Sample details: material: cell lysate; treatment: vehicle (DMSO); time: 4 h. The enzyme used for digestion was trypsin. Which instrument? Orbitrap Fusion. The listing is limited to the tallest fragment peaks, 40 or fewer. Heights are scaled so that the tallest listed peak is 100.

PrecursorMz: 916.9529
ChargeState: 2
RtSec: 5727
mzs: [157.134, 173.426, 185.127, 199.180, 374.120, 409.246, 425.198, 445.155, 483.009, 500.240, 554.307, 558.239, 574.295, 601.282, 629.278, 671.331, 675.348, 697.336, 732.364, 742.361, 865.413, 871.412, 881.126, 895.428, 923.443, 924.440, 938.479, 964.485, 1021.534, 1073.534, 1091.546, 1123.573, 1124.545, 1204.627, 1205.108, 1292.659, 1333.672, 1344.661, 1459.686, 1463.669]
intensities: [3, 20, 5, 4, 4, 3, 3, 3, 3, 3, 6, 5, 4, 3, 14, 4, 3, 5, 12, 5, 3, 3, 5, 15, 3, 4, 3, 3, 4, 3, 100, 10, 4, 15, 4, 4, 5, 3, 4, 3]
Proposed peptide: ALADEELPVYGTGENVR, 99%
Mods: none
Elemental formula: C79H125N21O29
Monoisotopic mass: 1831.8952 Da
Error: -2.2 ppm
Share of listed intensity explained: 65%
Bonds covered: 8 of 16
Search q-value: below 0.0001
Measured neutral mass: 1831.891 Da
Annotated peaks:
m/z 157.134: a2
m/z 185.127: b2
m/z 374.120: internal-DEE
m/z 445.155: internal-ADEE
m/z 500.240: b5
m/z 574.295: y5
m/z 601.282: a6
m/z 629.278: b6
m/z 675.348: y6
m/z 732.364: y7
m/z 742.361: b7
m/z 895.428: y8
m/z 938.479: b9
m/z 1073.534: y10-H2O
m/z 1091.546: y10
m/z 1204.627: y11
m/z 1333.672: y12